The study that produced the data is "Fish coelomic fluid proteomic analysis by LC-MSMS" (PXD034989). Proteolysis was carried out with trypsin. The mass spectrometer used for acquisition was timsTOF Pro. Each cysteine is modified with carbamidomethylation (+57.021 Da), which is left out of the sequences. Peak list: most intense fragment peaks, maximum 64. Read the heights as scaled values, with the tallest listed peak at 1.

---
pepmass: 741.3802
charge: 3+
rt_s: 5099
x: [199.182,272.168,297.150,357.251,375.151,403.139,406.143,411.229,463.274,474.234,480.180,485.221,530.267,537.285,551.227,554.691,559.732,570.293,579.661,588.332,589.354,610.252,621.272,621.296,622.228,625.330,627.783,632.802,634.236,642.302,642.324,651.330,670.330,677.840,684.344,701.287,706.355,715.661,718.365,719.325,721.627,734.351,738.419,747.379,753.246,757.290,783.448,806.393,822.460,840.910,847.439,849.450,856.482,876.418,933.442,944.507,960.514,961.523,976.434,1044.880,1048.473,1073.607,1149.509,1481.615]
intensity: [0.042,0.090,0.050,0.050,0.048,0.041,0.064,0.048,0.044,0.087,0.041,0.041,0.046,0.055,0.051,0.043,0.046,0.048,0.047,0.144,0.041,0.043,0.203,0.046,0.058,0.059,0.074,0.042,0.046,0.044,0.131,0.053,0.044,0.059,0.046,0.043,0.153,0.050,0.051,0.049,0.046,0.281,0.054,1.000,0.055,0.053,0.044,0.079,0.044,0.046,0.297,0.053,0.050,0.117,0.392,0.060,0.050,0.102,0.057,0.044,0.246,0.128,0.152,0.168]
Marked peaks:
272.168,y2
747.379,y6
876.418,y7
933.442,y8
1048.473,y9
1149.509,y10
474.234,b4
621.272,b5
734.351,b6
847.439,b7
960.514,b8
1073.607,b9
Best candidate: NM(+15.99)VLM(+15.99)IILLTDGEPNTYPR
Match confidence: 0.99
Modifications: oxidation on M2 and oxidation on M5; Formula: C97H160N24O31S2; Error: +2.9 ppm; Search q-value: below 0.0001; Order not shown by the fragments: N1-L4, P14-Y17, P18-R19